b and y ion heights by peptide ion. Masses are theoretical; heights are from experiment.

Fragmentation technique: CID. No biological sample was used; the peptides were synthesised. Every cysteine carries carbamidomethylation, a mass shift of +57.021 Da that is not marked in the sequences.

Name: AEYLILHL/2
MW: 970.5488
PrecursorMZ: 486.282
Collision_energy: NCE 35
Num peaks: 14
201.087 38 b2
269.161 14 y2
364.150 32 b3
382.245 30 y3
386.242 16 y6++
420.734 48 b7++
450.763 3 y7++
477.234 48 b4
495.329 40 y4
590.318 19 b5
608.413 33 y5
703.403 9 b6
771.476 100 y6
840.461 18 b7

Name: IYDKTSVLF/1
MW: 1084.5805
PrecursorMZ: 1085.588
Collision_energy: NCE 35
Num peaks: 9
392.182 2 b3
520.277 6 b4
621.324 11 b5
694.413 8 y6
708.356 38 b6
807.425 72 b7
809.440 7 y7
920.509 100 b8
972.504 1 y8

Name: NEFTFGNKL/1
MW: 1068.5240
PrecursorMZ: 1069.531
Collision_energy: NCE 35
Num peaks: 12
374.240 10 y3
391.161 15 b3
431.261 32 y4
492.209 17 b4
578.330 60 y5
639.277 14 b5
679.377 70 y6
696.299 18 b6
810.342 27 b7
826.446 100 y7
938.437 33 b8
955.488 17 y8

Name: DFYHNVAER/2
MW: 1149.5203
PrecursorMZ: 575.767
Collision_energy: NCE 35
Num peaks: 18
175.119 7 y1
263.103 13 b2
304.162 5 y2
363.188 71 y6++
375.199 19 y3
426.166 3 b3
444.720 91 y7++
474.267 23 y4
488.712 1 b8++
518.254 100 y8++
563.225 18 b4
588.310 84 y5
677.268 11 b5
725.369 74 y6
776.336 11 b6
847.373 5 b7
888.432 23 y7
976.416 10 b8

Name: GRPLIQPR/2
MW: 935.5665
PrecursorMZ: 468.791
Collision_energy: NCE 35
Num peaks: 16
175.119 8 y1
212.637 3 b4++
214.130 25 b2
272.172 5 y2
333.208 2 b6++
362.229 23 y6++
381.735 2 b7++
400.230 8 y3
424.267 4 b4
440.280 7 y7++
513.314 11 y4
537.351 7 b5
626.398 4 y5
665.409 24 b6
723.451 100 y6
762.462 2 b7

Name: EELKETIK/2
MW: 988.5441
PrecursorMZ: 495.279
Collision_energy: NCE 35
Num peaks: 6
361.245 33 y3
366.237 100 y6++
422.227 67 b7++
430.758 33 y7++
618.382 67 y5
731.466 100 y6

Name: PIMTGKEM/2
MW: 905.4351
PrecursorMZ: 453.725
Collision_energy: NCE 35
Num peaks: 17
150.058 10 y1
211.144 35 b2
232.612 1 y4++
279.101 7 y2
342.185 10 b3
348.656 2 y6++
379.199 18 b7++
405.198 1 y7++
407.196 12 y3
443.232 10 b4
464.217 9 y4
500.254 4 b5
565.265 25 y5
628.349 8 b6
696.305 100 y6
757.391 14 b7
809.390 7 y7

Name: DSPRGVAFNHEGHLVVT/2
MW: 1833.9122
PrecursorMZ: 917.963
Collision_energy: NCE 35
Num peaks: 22
456.220 1 b4
568.345 1 y5
612.310 2 b6
625.367 2 y6
683.347 2 b7
702.824 22 b13++
754.409 2 y7
759.366 21 b14++
808.900 89 b15++
816.934 7 y15++
830.416 4 b8
858.434 100 b16++
860.450 63 y16++
891.468 3 y8
944.458 3 b9
1005.511 3 y9
1081.517 5 b10
1152.580 2 y10
1210.560 7 b11
1223.617 2 y11
1267.581 3 b12
1404.640 1 b13

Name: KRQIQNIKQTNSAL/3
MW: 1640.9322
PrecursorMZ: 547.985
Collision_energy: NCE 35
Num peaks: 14
203.139 5 y2
327.706 2 b5++
384.727 2 b6++
441.269 21 b7++
526.346 2 b4
569.346 10 b9++
619.870 7 b10++
633.320 2 y6
654.405 2 b5
676.891 21 b11++
720.408 33 b12++
755.926 100 b13++
761.415 10 y7
881.532 2 b7

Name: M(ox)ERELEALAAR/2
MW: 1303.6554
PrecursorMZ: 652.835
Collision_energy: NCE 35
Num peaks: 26
246.156 5 y2
277.085 4 b2
317.193 11 y3
402.681 2 b6++
430.277 10 y4
433.186 5 b3
436.745 3 y8++
438.200 8 b7++
494.742 10 b8++
501.314 91 y5
514.796 100 y9++
530.261 8 b9++
562.229 11 b4
565.779 3 b10++
579.317 11 y10++
630.357 36 y6
675.313 4 b5
743.441 32 y7
804.356 58 b6
872.484 38 y8
875.393 13 b7
988.477 18 b8
1028.585 1 y9
1059.514 17 b9
1130.551 33 b10
1157.627 2 y10